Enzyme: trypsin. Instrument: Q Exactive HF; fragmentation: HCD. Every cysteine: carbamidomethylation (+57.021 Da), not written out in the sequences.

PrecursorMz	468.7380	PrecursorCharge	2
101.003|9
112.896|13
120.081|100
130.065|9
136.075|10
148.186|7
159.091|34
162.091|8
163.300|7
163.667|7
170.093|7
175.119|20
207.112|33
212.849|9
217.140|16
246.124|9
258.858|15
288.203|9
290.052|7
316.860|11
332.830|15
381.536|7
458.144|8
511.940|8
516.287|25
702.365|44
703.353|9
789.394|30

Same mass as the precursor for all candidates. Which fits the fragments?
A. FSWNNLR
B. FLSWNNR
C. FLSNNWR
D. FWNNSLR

Answer: A, FSWNNLR. Tally of matched b and y ions: 5 for A, 2 for B, 2 for C and 3 for D.

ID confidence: high
Ions assigned: 120.081 is immonium F, 159.091 is immonium W, 175.119 is y1, 207.112 is a2, 288.203 is y2, 516.287 is y4, 702.365 is y5, 789.394 is y6